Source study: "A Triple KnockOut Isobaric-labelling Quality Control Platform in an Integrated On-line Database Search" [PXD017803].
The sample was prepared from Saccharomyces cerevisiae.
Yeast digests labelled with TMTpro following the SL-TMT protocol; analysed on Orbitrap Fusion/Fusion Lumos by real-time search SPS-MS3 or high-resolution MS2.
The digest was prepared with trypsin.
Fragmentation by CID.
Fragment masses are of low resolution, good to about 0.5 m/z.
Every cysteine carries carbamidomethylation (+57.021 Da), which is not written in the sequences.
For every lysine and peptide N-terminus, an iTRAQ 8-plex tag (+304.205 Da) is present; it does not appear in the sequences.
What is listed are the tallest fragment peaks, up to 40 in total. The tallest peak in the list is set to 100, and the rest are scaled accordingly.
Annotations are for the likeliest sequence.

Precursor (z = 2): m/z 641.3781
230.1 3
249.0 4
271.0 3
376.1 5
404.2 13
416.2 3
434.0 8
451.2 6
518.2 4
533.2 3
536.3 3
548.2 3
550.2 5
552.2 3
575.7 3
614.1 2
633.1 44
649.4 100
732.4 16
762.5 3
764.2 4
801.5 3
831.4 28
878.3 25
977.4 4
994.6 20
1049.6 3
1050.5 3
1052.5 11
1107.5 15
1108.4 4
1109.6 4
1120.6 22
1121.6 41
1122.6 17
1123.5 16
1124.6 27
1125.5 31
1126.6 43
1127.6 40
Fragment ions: 451.2 [y_3 +YIR] | 550.2 [y_4 +V] | 649.4 [y_5 +V] | 764.2 [y_6 +D] | 878.3 [y_7 +N] | 404.2 [b_1 +V] | 518.2 [b_2 +N] | 732.4 [b_4 +DV] | 831.4 [b_5 +V] | 994.6 [b_6 +Y] | 1107.5 [b_7 +I] | 271.0 [y_2-17] | 533.2 [y_4-17] | 977.4 [b_6-17] | 376.1 [a_1] | 1108.4 [b_7 iso1]
Ranked matches:
1. VNDVVYIR, 99%
Modified residues: only the fixed ones
Mass error: +1.6 ppm
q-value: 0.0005
From protein: Protein SCP160 (SCP160, P06105)
Protein positions: 1196-1203
Organism: Saccharomyces cerevisiae
Residues whose order the peaks leave open: none